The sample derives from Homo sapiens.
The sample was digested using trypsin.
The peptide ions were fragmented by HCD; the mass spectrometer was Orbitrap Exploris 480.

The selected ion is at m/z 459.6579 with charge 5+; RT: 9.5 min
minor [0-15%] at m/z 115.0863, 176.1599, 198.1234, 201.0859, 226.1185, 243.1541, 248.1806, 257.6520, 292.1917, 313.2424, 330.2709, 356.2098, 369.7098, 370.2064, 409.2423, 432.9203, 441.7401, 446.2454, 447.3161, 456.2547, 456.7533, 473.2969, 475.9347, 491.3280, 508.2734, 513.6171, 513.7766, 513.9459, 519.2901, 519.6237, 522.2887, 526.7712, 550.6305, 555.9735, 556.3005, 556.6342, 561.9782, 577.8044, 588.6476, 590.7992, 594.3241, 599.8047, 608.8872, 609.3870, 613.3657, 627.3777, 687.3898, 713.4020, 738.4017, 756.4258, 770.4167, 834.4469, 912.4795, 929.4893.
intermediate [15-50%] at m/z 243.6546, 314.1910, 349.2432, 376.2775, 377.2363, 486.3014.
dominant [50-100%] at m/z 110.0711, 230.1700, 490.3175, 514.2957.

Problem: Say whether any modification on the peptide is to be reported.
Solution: Yes, the peptide bears a TMT 6/10/11-plex tag on the N-terminus, a TMT 6/10/11-plex tag on K5 and a TMT 6/10/11-plex tag on K13.

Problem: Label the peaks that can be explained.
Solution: [(376.2775, "y1"), (490.3175, "y2"), (627.3777, "y3"), (314.1910, "y3 2+"), (599.8047, "y8 2+"), (519.2901, "y9 3+"), (561.9782, "y10 3+"), (594.3241, "y11 3+"), (377.2363, "b1"), (514.2957, "b2"), (257.6520, "b2 2+"), (370.2064, "b4 2+"), (613.3657, "b6 2+"), (409.2423, "b6 3+"), (432.9203, "b7 3+"), (713.4020, "b8 2+"), (475.9347, "b8 3+"), (770.4167, "b9 2+"), (513.9459, "b9 3+"), (834.4469, "b10 2+"), (556.6342, "b10 3+"), (473.2969, "y2-NH3"), (738.4017, "y4-NH3"), (369.7098, "y4-NH3 2+"), (526.7712, "y7-NH3 2+"), (590.7992, "y8-H2O 2+"), (349.2432, "a1"), (486.3014, "a2"), (456.2547, "p-NH3 5+"), (198.1234, "internal-PQ-CO"), (201.0859, "internal-EA"), (226.1185, "internal-PQ"), (687.3898, "internal-K[TMT6plex]EAE"), (110.0711, "immonium H"), (230.1700, "tag ion"), (519.6237, "y9 3+ iso1")]

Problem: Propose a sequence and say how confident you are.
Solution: [TMT6plex]-FHPQK[TMT6plex]EAENQHNK[TMT6plex]
Probability correct: 99%